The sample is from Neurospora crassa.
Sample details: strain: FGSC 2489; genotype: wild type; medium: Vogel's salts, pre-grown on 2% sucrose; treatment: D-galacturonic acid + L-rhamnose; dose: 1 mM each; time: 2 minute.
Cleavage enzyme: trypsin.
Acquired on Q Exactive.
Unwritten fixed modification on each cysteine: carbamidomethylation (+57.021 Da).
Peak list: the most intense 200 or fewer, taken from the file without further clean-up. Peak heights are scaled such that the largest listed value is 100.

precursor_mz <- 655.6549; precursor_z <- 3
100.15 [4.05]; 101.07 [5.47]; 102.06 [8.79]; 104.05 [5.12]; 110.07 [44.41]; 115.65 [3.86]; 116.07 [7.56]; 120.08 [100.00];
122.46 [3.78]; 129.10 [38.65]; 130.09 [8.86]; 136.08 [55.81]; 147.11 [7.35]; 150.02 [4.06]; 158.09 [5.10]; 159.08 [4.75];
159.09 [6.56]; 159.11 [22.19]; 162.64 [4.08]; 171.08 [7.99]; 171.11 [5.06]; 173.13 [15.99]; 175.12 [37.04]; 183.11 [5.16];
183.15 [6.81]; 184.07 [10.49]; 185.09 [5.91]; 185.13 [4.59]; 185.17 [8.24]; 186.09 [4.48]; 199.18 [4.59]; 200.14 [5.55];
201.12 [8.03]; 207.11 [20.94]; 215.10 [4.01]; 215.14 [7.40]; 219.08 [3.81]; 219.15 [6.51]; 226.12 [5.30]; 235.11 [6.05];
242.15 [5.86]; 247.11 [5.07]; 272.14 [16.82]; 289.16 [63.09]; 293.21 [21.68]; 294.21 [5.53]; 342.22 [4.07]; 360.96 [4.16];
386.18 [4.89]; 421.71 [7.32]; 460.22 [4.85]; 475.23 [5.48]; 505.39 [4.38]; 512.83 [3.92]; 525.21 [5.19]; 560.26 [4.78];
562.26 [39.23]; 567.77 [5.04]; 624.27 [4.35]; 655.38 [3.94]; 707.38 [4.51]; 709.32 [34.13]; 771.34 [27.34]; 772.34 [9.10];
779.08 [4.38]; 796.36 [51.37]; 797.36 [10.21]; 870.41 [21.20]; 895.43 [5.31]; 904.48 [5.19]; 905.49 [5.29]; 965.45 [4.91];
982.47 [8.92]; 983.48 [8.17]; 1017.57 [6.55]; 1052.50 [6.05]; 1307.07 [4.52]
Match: FVGHTNDVLSVSFSADNR
Posterior probability: 99%
Elemental formula: C85H129N25O29
Calculated monoisotopic mass: 1963.9388 Da
Error: +2.1 ppm
Share of listed intensity explained: 60%
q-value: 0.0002
Source protein: Small ribosomal subunit protein RACK1 (cpc-2, Q01369)
Position in protein: 101-118
Species: Neurospora crassa
Neutral mass: 1963.943 Da
Stretches of unproven order: F1-D7, A15-D16
Ion assignments: imm H at 110.07 | imm F at 120.08 | y1-NH3 at 158.09 | int. SA at 159.08 | int. LS-CO at 173.13 | y1 at 175.12 | int. LS-H2O at 183.11 | int. LS at 201.12 | int. SF-CO at 207.11 | int. DV at 215.10 | a2 at 219.15 | int. SF at 235.11 | y2-NH3 at 272.14 | y2 at 289.16 | b7^2 at 386.18 | y4 at 475.23 | y5 at 562.26 | y6 at 709.32 | b7 at 771.34 | b7 isotope at 772.34 | y7 at 796.36 | y7 isotope at 797.36 | b8 at 870.41 | y8 at 895.43 | y9-NH3 at 965.45 | y9 at 982.47 | b9 at 983.48 | b10-H2O at 1052.50